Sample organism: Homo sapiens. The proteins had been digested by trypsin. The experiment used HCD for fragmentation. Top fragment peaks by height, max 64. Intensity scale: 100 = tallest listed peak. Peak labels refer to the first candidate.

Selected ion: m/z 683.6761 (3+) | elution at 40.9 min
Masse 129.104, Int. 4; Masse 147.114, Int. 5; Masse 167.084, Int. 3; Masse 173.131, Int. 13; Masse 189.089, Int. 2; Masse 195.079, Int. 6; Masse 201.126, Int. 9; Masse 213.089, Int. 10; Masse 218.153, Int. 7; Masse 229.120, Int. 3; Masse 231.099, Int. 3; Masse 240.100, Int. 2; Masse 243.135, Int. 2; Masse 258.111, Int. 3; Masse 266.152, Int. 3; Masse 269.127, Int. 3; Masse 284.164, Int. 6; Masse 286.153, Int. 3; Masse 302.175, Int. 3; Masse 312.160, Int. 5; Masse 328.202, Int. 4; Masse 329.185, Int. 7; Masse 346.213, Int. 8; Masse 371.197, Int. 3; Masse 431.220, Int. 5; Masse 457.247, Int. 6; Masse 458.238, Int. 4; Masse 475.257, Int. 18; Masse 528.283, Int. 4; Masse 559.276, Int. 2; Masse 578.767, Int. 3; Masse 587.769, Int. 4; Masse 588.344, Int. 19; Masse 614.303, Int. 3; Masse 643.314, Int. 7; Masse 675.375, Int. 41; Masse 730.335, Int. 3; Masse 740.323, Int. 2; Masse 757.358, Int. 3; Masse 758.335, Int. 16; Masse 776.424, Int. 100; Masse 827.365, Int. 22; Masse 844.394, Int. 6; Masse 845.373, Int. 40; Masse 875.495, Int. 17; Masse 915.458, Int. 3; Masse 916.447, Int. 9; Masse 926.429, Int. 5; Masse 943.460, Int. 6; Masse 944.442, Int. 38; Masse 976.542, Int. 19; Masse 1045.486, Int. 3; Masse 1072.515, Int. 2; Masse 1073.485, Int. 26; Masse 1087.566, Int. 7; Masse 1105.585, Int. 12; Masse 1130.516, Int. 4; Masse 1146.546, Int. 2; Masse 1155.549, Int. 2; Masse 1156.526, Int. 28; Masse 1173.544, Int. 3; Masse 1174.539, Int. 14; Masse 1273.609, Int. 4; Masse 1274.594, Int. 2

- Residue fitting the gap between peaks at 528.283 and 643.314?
  The interval measures 115.031 and matches aspartate (D), residue mass 115.027.

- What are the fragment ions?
  129.104 [y1-H2O]; 147.114 [y1]; 189.089 [int TS]; 201.126 [y2-NH3]; 213.089 [int ET-H2O]; 218.153 [y2]; 229.120 [int VE]; 231.099 [int ET]; 240.100 [int EQ-H2O]; 243.135 [int LQ(+0.98)]; 258.111 [int EQ]; 269.127 [b2-NH3]; 284.164 [int TVT-H2O]; 286.153 [b2]; 302.175 [int TVT]; 328.202 [y3-H2O]; 329.185 [y3-NH3]; 346.213 [y3]; 371.197 [int IEQ]; 431.220 [int ETVT]; 457.247 [y4-H2O]; 475.257 [y4]; 528.283 [b4]; 578.767 [b10-H2O++]; 587.769 [b10++]; 588.344 [y5]; 643.314 [b5]; 675.375 [y6]; 740.323 [b6-H2O]; 758.335 [b6]; 776.424 [y7]; 827.365 [b7-H2O]; 845.373 [b7]; 875.495 [y8]; 916.447 [b16++]; 926.429 [b8-H2O]; 944.442 [b8]; 976.542 [y9]; 1045.486 [a9]; 1073.485 [b9]; 1087.566 [y10-H2O]; 1105.585 [y10]; 1146.546 [a10]; 1156.526 [b10-H2O]; 1174.539 [b10]; 1273.609 [b11]

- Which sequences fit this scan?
  ERLQ(+0.98)DDSVETVTSIEQAK [99%]

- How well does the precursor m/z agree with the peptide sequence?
  With a calculated m/z of 683.6709, the error comes to +7.6 ppm.

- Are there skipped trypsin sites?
  The count is 1, after R2.

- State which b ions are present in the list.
  b2, b4, b5, b6, b7, b8, b9, b10, b11 and b16.